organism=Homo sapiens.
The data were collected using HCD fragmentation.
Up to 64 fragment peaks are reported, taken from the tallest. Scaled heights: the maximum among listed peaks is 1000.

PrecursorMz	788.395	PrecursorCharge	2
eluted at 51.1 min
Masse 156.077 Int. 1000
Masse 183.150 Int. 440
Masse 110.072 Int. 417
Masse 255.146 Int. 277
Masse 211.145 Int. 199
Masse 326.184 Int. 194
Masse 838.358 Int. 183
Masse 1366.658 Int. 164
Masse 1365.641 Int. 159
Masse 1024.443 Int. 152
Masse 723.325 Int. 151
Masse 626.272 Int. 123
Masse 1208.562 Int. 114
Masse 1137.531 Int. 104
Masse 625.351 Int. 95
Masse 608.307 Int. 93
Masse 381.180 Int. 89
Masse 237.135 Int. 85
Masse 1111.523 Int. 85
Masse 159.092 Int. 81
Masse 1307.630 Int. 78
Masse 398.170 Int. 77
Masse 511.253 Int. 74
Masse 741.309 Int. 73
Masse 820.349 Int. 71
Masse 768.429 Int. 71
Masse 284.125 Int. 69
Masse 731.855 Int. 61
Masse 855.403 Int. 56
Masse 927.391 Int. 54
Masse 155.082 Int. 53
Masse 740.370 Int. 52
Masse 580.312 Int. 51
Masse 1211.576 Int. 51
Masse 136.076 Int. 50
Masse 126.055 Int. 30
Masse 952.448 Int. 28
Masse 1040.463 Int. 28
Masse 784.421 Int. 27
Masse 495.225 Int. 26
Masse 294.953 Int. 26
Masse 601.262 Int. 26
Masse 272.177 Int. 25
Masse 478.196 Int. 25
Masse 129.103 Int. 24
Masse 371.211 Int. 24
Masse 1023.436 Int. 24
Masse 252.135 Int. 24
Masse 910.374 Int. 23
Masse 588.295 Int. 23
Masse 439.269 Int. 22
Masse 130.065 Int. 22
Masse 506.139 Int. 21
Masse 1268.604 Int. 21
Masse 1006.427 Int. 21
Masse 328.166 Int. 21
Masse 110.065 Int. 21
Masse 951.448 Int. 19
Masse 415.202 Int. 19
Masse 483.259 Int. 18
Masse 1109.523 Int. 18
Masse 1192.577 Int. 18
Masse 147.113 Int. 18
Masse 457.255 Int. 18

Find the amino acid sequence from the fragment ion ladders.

Precursor: m/z 788.395; charge: 2+; neutral mass: 1574.775 Da.

Starting from water plus a proton (19.018), the y series reads from the C-terminus:
y1 156.077: +137.059 = H
y2 255.146: +99.069 = V
y3 326.184: +71.038 = A
y4 439.269: +113.085 = L/I
y5 625.351: +186.082 = W
y6 740.370: +115.019 = D
y7 855.403: +115.033 = D
y ion 1211.576: +356.173 = an unassigned stretch
y ion 1268.604: +57.028 = G
y ion 1365.641: +97.037 = P
What is left from the last y ion to MH+: 210.14 = a gap consistent with L/I + P

The b ladder begins at 1.007 (a proton) and is read from the N-terminus:
b2 211.145: +210.138 = a gap consistent with L/I + P
b ion 608.307: +397.162 = an unassigned stretch
b ion 951.448: +343.141 = an unassigned stretch
b ion 1137.531: +186.083 = W

b 608.307 plus y 1211.576 differs from the neutral mass plus two protons by 243.09 = a gap consistent with D + Q, or E + N, or G + W
b 608.307 plus y 855.403 differs from the neutral mass plus two protons by 113.08 = L/I

The steps fix <gap 210.138>PG<gap 243.09>LDDWLAVH, where a mass stands for residues that they leave open. Any L could be I.

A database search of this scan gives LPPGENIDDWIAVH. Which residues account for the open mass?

210.138: LP, 210.137 by calculation
243.09: EN, 243.086 by calculation
Whole peptide: calculated 1574.773 Da, measured 1574.775.

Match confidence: near certain, 99%
Identified fragments:
156.077: y1
183.150: a2
110.072: immonium H
255.146: y2
211.145: b2
326.184: y3
1365.641: y12
1137.531: b10
625.351: y5
608.307: b6
381.180: int(PPGE)
237.135: y2-18
159.092: immonium W
398.170: int(PGEN)
511.253: int(PGENI)
284.125: int(PGE)
731.855: y13^2
855.403: y7
155.082: int(PG)
740.370: y6
580.312: a6
1211.576: y10
495.225: int(PPGEN)
371.211: int(WIA)
252.135: int(PPG)
439.269: y4
1268.604: y11
951.448: b9
415.202: int(DWI)